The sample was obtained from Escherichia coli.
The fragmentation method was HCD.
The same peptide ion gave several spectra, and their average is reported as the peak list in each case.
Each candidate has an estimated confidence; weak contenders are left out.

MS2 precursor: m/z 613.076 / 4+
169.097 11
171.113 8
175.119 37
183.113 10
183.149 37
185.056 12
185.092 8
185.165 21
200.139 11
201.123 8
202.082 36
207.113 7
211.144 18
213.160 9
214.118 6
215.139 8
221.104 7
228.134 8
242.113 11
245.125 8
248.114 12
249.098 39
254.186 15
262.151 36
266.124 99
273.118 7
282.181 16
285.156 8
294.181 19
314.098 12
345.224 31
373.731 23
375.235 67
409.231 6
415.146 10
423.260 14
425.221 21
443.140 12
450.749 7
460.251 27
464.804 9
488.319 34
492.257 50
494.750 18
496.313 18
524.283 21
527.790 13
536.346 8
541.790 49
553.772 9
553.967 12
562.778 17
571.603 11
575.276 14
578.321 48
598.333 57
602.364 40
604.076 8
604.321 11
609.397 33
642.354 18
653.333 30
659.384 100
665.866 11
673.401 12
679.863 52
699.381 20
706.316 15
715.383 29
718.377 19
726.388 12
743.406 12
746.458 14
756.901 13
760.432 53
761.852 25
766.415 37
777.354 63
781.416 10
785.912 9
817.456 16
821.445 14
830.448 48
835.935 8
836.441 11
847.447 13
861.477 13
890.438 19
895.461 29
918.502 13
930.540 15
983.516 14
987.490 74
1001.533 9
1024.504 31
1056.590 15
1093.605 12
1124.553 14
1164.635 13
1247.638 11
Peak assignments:
175.119	y1 +R
262.151	y2 +S
375.235	y3 +I
488.319	y4 +L
266.124	b2 +HQ
492.257	b8^2+
541.790	b9^2+ +V
598.333	b10^2+ +L
679.863	b11^2+ +Y
715.383	b12^2+ +A
895.461	b16^2+
245.125	y2-NH3
642.354	y6-H2O
743.406	y7-H2O
248.114	b2-H2O
249.098	b2-NH3
756.901	b13-H2O^2+
835.935	b15-H2O^2+
718.377	internal PLLEQH
836.441	b15-H2O^2+ iso1
Top hit: HQPLLEQHVLYATGTTGN(deam)LISR
Assignment confidence: very strong
Chemical formula: C108H173N31O34; Calculated mass: 2448.2761 Da; Backbone bonds with an ion: 11 of 21; Protein match: Methylglyoxal synthase (mgsA, P0A731); Position in protein: 33-54; Protein's organism: Escherichia coli